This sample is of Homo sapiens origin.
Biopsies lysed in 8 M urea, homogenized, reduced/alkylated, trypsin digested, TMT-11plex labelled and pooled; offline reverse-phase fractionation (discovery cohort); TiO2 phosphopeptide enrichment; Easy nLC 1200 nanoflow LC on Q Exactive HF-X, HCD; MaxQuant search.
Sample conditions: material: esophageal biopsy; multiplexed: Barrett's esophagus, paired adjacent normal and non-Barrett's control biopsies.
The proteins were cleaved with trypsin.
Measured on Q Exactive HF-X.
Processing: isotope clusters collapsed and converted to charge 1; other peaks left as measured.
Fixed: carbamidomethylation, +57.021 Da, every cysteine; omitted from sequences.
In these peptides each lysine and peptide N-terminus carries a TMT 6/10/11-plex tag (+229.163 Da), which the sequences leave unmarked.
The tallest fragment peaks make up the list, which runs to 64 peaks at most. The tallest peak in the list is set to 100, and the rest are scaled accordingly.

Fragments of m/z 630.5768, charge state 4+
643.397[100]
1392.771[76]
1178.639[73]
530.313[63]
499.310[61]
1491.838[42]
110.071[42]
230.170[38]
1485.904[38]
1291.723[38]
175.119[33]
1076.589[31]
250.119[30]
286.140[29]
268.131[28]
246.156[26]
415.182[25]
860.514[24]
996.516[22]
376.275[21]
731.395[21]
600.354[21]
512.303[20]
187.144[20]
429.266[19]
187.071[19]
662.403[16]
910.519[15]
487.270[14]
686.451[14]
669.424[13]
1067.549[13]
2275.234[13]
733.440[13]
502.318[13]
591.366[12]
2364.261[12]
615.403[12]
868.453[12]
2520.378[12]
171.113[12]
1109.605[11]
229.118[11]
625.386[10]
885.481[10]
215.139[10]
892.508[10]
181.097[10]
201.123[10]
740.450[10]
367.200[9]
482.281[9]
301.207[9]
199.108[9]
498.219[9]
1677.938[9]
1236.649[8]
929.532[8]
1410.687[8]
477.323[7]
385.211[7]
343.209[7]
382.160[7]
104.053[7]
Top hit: EQLMHQAVEDLPEGVDPARR
P(correct): 90%
Modifications: only the fixed ones
Explained intensity: 30%
Protein match: Villin-like protein (VILL, O15195)
Position in protein: 799-818
Measured neutral mass: 2518.278 Da
Fragment assignments:
643.397[100] (?)
1392.771[76] (?)
1178.639[73] (?)
530.313[63] (?)
499.310[61] (y4)
1491.838[42] (?)
110.071[42] (immonium H)
230.170[38] (intact tag)
1485.904[38] (?)
1291.723[38] (?)
175.119[33] (y1)
1076.589[31] (?)
250.119[30] (?)
286.140[29] (internal-EGV)
268.131[28] (internal-EGV-H2O)
246.156[26] (?)
415.182[25] (internal-AVED)
860.514[24] (?)
996.516[22] (b6)
376.275[21] (?)
731.395[21] (b4)
600.354[21] (b3)
512.303[20] (?)
187.144[20] (?)
429.266[19] (?)
187.071[19] (?)
662.403[16] (?)
910.519[15] (?)
487.270[14] (b2)
686.451[14] (?)
669.424[13] (?)
1067.549[13] (b7)
2275.234[13] (?)
733.440[13] (?)
502.318[13] (?)
591.366[12] (?)
2364.261[12] (?)
615.403[12] (?)
868.453[12] (b5)
2520.378[12] (?)
171.113[12] (?)
1109.605[11] (y10)
229.118[11] (?)
625.386[10] (?)
885.481[10] (?)
215.139[10] (?)
892.508[10] (?)
181.097[10] (?)
201.123[10] (?)
740.450[10] (?)
367.200[9] (?)
482.281[9] (y4-NH3)
301.207[9] (?)
199.108[9] (?)
498.219[9] (internal-PEGVD)
1677.938[9] (?)
1236.649[8] (?)
929.532[8] (?)
1410.687[8] (b10)
477.323[7] (?)
385.211[7] (?)
343.209[7] (?)
382.160[7] (?)
104.053[7] (immonium M)